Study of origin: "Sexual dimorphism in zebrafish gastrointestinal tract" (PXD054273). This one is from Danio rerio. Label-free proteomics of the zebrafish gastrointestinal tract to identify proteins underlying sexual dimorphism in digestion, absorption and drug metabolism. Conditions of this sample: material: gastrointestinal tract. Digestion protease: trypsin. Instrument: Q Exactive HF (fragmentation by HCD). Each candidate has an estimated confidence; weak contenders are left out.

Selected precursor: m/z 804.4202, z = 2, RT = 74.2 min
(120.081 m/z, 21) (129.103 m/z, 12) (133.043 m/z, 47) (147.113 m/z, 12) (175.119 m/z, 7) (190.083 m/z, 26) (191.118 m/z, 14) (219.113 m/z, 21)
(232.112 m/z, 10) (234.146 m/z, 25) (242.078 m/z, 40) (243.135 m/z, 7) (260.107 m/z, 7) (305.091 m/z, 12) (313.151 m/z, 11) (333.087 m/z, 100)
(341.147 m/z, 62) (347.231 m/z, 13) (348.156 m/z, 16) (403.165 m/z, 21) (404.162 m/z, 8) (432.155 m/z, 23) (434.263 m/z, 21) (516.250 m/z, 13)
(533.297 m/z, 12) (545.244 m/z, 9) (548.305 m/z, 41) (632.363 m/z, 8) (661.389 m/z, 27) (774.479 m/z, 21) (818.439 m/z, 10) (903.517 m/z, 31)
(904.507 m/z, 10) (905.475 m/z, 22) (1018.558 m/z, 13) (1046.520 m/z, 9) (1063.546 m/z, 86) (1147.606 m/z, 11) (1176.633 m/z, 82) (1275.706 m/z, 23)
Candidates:
- AFELELSWVGEVTK [99%]
PTMs: none | Chemical formula: C75H114N16O23 | Mass error: +1.0 ppm | Share of listed intensity explained: 19% | Bonds covered: 10 of 13 | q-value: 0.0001 | Protein: Proteasome subunit alpha type (psma3, Q4V918) | Taxon: Danio rerio | Observed mass: 1606.826 Da | Order not shown by the fragments: A1-F2, G10-E11, V12-T13
Fragment annotation: 120.081 [immonium F], 129.103 [y(1)-H2O], 147.113 [y(1)], 191.118 [a(2)], 219.113 [b(2)], 347.231 [y(3)], 348.156 [b(3)], 533.297 [y(5)], 632.363 [y(6)], 818.439 [y(7)], 905.475 [y(8)], 1018.558 [y(9)], 1147.606 [y(10)]